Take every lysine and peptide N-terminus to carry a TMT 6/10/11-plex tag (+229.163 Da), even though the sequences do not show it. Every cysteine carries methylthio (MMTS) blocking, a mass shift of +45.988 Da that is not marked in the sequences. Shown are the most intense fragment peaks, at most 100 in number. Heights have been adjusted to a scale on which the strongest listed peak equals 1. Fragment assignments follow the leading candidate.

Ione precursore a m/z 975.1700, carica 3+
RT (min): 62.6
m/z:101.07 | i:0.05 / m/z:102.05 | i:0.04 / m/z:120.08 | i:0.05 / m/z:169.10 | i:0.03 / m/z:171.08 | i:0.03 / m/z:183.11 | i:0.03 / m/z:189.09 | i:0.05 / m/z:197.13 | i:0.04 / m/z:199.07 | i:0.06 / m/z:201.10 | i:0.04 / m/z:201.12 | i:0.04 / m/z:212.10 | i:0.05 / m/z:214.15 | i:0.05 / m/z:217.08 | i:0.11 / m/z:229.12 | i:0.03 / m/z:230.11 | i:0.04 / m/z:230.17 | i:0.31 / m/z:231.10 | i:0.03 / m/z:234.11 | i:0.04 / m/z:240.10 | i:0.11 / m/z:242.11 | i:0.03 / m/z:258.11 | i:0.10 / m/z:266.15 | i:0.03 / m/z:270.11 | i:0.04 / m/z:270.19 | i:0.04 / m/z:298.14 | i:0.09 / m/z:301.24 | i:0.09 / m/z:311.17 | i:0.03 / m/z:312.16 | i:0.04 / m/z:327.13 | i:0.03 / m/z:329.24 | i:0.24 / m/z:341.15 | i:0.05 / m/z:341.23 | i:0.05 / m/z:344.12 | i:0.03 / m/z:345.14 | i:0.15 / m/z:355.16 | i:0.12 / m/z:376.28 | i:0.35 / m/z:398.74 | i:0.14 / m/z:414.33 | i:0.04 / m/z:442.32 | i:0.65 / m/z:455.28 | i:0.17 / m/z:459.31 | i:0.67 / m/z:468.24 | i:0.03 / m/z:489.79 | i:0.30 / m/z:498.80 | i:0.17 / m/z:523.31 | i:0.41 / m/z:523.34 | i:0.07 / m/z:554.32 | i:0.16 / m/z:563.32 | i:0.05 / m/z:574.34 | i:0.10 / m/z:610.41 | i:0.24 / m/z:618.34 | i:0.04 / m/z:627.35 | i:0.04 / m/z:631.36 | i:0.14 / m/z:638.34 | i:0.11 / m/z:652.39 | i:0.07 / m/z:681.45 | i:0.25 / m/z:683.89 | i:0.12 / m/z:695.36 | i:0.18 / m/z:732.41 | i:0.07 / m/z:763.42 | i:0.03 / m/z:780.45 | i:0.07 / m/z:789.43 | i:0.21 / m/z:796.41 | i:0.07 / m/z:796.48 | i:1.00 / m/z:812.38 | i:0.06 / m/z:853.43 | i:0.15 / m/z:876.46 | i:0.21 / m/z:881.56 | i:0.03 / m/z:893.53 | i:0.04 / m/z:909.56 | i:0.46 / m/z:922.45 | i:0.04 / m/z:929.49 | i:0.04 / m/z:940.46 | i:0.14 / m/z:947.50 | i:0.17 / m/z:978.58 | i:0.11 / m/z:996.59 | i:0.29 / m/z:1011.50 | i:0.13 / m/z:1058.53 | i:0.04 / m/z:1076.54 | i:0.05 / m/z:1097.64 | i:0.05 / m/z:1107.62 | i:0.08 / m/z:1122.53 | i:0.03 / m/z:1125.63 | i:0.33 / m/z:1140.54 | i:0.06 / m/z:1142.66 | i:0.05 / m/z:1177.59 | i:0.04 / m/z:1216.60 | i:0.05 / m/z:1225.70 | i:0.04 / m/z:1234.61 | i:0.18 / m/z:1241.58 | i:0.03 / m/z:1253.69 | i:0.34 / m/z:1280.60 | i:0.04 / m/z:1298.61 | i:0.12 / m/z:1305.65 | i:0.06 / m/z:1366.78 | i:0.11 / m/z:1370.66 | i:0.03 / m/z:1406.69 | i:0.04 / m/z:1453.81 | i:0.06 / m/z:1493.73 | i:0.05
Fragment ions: 376.28 y1 +K, 523.31 y2 +M[Oxidation], 638.34 y3 +N[Deamidated], 695.36 y4 +G, 796.41 y5 +T, 853.43 y6 +G, 940.46 y7 +S, 1011.50 y8 +A, 1140.54 y9 +E, 1241.58 y10 +T, 1298.61 y11 +G, 329.24 b1 +V, 442.32 b2 +I, 610.41 b4 +PA, 681.45 b5 +A, 796.48 b6 +D, 909.56 b7 +L, 996.59 b8 +S, 1125.63 b9 +E, 1253.69 b10 +Q, 1366.78 b11 +I, 1453.81 b12 +S, 459.31 y2-CH4SO, 574.34 y3-CH4SO, 631.36 y4-CH4SO, 732.41 y5-CH4SO, 789.43 y6-CH4SO, 876.46 y7-CH4SO, 922.45 y7-H2O, 947.50 y8-CH4SO, 1076.54 y9-CH4SO, 1122.53 y9-H2O, 1177.59 y10-CH4SO, 1234.61 y11-CH4SO, 1280.60 y11-H2O, 1305.65 y12-CH4SO, 1406.69 y13-CH4SO, 1493.73 y14-CH4SO, 978.58 b8-H2O, 1107.62 b9-H2O, 301.24 a1, 414.33 a2, 881.56 a7, 1097.64 a9, 1225.70 a10, 169.10 int PA, 171.08 int ST-H2O, 183.11 int LS-H2O, 189.09 int ST, 199.07 int SE-H2O, 201.12 int LS, 212.10 int TAG-H2O, 217.08 int SE, 229.12 int DL, 230.11 int TAG, 231.10 int TE, 240.10 int EQ-H2O, 258.11 int EQ, 327.13 int SEQ-H2O, 345.14 int SEQ, 355.16 int PAAD, 468.24 int PAADL, 101.07 imm. Q, 102.05 imm. E, 230.17 tag ion
Assignment: VIPAADLSEQISTAGTEASGTGN[Deamidated]M[Oxidation]K (very high)
Modifications: deamidation on N23 and oxidation on M24 | Formula: C117[13C]8H209N29[15N]2O46S | Theoretical neutral mass: 2922.4898 Da | Intensity explained: 80% | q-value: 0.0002 | Residues whose order the peaks leave open: P3-A4, T13-A14

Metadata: The sample was prepared from Mus musculus. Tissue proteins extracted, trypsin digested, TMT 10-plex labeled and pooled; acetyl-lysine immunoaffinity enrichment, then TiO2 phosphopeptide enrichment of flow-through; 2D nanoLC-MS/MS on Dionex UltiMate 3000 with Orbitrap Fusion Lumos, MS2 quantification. Conditions of this sample: strain: C57BL/6J; material: quadriceps muscle; extract: TiO2 phosphopeptide enrichment (acetyl-lysine flow-through); sex: female; mixed groups: young, aged, aged + Corylin, pooled reference. The proteins underwent trypsin digestion. Which instrument? Orbitrap Fusion Lumos.